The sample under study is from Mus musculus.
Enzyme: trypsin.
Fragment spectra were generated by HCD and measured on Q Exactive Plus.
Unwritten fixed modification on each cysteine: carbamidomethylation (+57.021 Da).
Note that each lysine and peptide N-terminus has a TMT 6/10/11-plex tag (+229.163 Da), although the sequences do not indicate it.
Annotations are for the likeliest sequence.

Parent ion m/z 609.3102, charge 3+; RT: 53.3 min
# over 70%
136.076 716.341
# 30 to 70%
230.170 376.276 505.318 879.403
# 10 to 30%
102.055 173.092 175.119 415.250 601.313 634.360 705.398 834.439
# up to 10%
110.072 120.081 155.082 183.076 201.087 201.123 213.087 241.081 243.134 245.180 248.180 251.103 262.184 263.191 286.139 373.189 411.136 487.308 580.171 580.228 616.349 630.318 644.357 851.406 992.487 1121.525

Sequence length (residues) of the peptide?
A total of 12 residues.

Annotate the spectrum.
y1 +K = 376.276 | y2 +E = 505.318 | y3 +E = 634.360 | y4 +A = 705.398 | y5 +E = 834.439 | b2 +GQ = 415.250 | b4 +GE = 601.313 | b5 +D = 716.341 | b6 +Y = 879.403 | b7 +I = 992.487 | b8 +E = 1121.525 | y2-H2O = 487.308 | y3-H2O = 616.349 | a6 = 851.406 | int EA-CO = 173.092 | int EA-H2O = 183.076 | int EA = 201.087 | int IE = 243.134 | imm E = 102.055 | imm Y = 136.076 | whole tag = 230.170

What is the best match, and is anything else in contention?
GQGEDYIEAEEK (0.99)

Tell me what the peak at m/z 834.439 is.
The ion at m/z 834.439 is y5, corresponding to the last 5 residues (EAEEK), charge 1+.

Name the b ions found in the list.
b2, b4, b5, b6, b7 and b8.

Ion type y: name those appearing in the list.
y1, y2, y3, y4 and y5.

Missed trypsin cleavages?
No missed cleavages.